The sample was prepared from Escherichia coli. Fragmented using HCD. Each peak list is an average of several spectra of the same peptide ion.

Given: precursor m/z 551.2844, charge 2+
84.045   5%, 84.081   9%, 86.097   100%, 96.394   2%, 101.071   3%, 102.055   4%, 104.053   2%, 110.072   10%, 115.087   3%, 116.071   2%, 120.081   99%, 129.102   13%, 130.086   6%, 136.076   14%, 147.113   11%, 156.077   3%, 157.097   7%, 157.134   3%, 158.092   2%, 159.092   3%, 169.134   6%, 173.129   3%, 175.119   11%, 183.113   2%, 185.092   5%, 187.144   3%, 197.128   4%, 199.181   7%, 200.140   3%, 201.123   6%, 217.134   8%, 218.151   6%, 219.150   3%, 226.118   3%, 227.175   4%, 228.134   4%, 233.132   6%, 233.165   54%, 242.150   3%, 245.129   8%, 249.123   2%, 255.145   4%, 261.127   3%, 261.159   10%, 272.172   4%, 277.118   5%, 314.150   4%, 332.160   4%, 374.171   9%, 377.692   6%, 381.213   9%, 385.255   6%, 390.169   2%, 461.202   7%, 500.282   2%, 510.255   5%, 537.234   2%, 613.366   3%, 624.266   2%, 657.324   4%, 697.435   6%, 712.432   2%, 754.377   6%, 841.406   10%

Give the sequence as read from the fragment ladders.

The precursor at m/z 551.2844, charge 2+, has a neutral mass of 1100.554 Da.

From the C-terminus, the y series, with water plus one proton (19.018) as its origin:
y1 147.113: +128.095 = K
y2 218.151: +71.038 = A
y3 381.213: +163.062 = Y
y4 510.255: +129.042 = E
y5 657.324: +147.069 = F
y6 754.377: +97.053 = P
y7 841.406: +87.029 = S
Mass difference, last y ion to MH+: 260.16 = a gap, perhaps F + L/I

The steps fix [260.16 Da]SPFEYAK, where a mass stands for residues that they leave open.

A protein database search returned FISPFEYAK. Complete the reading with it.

260.16 = FI (calculated 260.152)
Its calculated mass is 1100.554 Da, and the precursor gives 1100.554.

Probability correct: 99%
Interpreted peaks:
86.097 imm. L/I
120.081 imm. F
233.165 a2
136.076 imm. Y
129.102 y1-H2O
147.113 y1
261.159 b2
841.406 y7
374.171 int. PFE
84.081 imm. K-NH3
381.213 y3
217.134 int. PF-CO
245.129 int. PF
157.097 int. SP-CO
461.202 int. SPFE
754.377 y6
130.086 y1-NH3
218.151 y2
201.123 y2-NH3
377.692 y6²⁺
185.092 int. SP
510.255 y4
277.118 int. FE
84.045 imm. E-H2O
332.160 int. SPF
314.150 int. SPF-H2O
657.324 y5
102.055 imm. E
200.140 y2-H2O
537.234 int. PFEY
249.123 int. FE-CO